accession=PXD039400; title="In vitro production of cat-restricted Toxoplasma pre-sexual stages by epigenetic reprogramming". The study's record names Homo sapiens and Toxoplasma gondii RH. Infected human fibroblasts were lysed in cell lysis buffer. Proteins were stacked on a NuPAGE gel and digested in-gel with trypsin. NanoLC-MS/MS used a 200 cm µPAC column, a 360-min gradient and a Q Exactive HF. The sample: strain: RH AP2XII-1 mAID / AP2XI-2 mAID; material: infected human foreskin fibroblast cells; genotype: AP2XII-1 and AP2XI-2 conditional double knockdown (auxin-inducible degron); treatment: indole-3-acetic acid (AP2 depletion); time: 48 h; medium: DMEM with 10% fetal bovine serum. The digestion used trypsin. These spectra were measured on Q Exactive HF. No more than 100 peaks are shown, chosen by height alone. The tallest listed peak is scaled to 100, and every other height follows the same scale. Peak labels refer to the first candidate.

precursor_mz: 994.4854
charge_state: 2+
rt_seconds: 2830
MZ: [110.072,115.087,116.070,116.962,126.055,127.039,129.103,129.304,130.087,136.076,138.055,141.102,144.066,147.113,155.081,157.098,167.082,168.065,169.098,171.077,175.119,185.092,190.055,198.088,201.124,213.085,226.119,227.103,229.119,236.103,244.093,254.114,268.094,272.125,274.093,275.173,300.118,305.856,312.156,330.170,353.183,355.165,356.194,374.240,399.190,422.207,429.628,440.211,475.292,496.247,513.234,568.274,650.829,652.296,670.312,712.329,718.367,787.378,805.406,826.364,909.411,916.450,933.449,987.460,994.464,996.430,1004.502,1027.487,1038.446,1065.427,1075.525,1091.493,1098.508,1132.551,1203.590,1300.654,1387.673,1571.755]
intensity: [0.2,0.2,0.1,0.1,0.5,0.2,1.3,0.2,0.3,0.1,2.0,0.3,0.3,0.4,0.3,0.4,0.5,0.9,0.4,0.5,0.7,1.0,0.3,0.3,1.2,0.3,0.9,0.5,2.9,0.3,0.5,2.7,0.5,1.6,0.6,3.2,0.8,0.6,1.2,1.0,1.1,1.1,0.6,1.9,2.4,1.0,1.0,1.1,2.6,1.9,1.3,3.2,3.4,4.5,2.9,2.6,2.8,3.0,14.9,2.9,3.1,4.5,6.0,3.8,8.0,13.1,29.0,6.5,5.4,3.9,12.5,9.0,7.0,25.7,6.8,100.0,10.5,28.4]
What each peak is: 147.113 y1; 275.173 y3; 374.240 y4; 475.292 y5; 718.367 y7; 805.406 y8; 933.449 y9; 1004.502 y10; 1075.525 y11; 1132.551 y12; 1203.590 y13; 1300.654 y14; 650.829 y14(2+); 1387.673 y15; 1571.755 y17; 229.119 b2; 330.170 b3; 129.103 y1-H2O; 130.087 y1-NH3; 916.450 y9-NH3; 987.460 y10-NH3; 312.156 b3-H2O; 399.190 b4-H2O; 496.247 b5-H2O; 670.312 b7-H2O; 201.124 a2; 141.102 internal-PA-CO; 157.098 internal-SP-CO; 167.082 internal-SP-H2O; 169.098 internal-PA; 185.092 internal-SP; 226.119 internal-PAG; 244.093 internal-NE; 254.114 internal-SPS-H2O; 272.125 internal-SPS; 440.211 internal-PSSPA
Proposed peptides:
- VETSPSSPAGAAQSNETVAGK: almost certain
Elemental formula: C81H134N24O34; Monoisotopic mass: 1986.9494 Da; Matched intensity: 76%; Cleavages seen: 16 of 20; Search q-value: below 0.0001